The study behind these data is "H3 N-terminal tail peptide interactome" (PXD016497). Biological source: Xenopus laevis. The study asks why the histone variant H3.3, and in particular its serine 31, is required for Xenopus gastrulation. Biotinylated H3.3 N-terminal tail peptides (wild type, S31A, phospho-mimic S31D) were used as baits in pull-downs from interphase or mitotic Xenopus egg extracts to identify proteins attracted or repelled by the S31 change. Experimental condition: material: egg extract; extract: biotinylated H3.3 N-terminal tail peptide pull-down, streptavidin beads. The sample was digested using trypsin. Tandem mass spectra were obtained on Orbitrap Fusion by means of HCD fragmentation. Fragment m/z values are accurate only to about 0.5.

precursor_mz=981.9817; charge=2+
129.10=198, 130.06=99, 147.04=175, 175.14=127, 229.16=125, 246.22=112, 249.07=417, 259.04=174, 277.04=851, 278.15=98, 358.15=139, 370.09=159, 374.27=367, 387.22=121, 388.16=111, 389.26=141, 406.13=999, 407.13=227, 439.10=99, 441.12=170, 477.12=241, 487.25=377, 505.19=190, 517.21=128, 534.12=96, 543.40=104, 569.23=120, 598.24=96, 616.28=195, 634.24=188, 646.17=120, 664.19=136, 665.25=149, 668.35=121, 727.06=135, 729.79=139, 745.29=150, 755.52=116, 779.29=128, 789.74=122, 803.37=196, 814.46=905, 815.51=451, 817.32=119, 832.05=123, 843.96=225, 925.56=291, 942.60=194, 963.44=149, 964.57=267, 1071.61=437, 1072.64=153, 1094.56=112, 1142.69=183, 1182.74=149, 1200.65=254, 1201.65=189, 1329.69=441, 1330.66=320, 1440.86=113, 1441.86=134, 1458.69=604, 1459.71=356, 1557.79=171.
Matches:
- FEEVEEEEQPTEIKVK: 99%
Molecular formula: C86H135N19O33; Mass error: +1.0 ppm; Backbone bonds with an ion: 12 of 15; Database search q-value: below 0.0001; Neutral mass: 1961.949 Da; Order not fixed by the main ion series: F1-E2, P10-E12
Ions assigned:
  129.10 y1-H2O
  147.04 y1
  229.16 y2-NH3
  246.22 y2
  249.07 a2
  259.04 b2-H2O
  277.04 b2
  374.27 y3
  406.13 b3
  407.13 b3 13C
  477.12 a4
  487.25 y4
  505.19 b4
  616.28 y5 or b5-H2O
  634.24 b5
  665.25 y11^2
  729.79 y12^2
  745.29 b6-H2O
  779.29 y13^2
  814.46 y7
  815.51 y7 13C
  843.96 y14^2
  925.56 y8-NH3
  942.60 y8
  1071.61 y9
  1072.64 y9 13C
  1200.65 y10
  1201.65 y10 13C
  1329.69 y11
  1330.66 y11 13C
  1458.69 y12
  1459.71 y12 13C
  1557.79 y13